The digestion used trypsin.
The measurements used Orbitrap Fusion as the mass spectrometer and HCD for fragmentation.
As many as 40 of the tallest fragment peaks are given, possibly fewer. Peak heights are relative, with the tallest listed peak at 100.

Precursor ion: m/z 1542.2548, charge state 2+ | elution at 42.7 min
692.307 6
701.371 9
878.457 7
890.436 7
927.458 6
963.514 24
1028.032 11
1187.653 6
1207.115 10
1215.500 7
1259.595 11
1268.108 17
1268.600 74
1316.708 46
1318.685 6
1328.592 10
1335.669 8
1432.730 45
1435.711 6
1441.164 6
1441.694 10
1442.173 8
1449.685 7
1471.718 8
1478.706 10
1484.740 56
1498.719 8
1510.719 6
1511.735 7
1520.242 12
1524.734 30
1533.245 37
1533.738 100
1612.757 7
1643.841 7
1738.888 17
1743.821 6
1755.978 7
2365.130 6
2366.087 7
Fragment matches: 1187.653 y9, 1316.708 y10 +E, 878.457 y15^2, 963.514 y17^2 +GL, 1028.032 y18^2 +E, 1207.115 y21^2 +QTE, 1335.669 y23^2 +QE, 1484.740 y26^2 +ANL, 1215.500 b11, 1328.592 b12 +L, 2365.130 b22, 701.371 y5-18, 1471.718 y12-17, 1738.888 y15-17, 1533.245 p-18^2, 1533.738 p-17^2
Assignment: DANLQEQTEEGLPAVGDEQLARW(ox)LQTR
How sure: long shot, 35%
Competing matches: something else [likely, 65%]
Neutral mass: 3082.495 Da